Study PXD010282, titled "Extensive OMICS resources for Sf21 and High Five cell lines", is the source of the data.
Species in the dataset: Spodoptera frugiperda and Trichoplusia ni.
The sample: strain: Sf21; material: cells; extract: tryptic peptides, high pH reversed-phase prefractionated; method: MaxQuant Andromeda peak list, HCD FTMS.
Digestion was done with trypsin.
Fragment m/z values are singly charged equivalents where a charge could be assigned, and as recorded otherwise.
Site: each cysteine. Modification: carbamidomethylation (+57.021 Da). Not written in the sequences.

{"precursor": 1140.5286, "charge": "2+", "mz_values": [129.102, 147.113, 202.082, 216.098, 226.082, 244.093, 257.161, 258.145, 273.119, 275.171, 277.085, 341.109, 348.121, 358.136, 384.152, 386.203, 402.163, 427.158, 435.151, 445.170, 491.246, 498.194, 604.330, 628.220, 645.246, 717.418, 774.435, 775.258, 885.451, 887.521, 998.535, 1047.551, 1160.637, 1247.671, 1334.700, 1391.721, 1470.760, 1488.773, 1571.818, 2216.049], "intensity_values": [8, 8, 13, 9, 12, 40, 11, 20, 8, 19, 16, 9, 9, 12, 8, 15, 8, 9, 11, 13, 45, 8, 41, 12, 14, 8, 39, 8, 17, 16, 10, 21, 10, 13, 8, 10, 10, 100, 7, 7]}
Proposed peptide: NENSAEM[Oxidation]PGSSLCLGILSEQK
Confidence: 99%
Matched intensity: 94%
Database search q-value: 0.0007
Observed mass: 2279.043 Da
Stretches of unproven order: N1-E2, A5-E6, S18-E19
Peak labels:
1488.77: y14
491.25: y4
604.33: y5
244.09: b2
774.44: y7
1047.55: y9
258.15: y2-17
275.17: y2
887.52: y8
277.09: internal EM[Oxidation]
386.20: y3-18
645.25: b6
1247.67: y11
445.17: b4
202.08: internal NS
358.14: b3
628.22: b6-17
226.08: b2-18
257.16: y2-18
435.15: internal SAEM[Oxidation]
1470.76: y14-18
1160.64: y10
1391.72: y13
216.10: a2
348.12: internal AEM[Oxidation]
427.16: b4-18
341.11: b3-17
775.26: b7-17
129.10: y1-18
717.42: y6
402.16: internal ENSA
147.11: y1
498.19: b5-18
1334.70: y12
273.12: internal NSA
1571.82: y15-64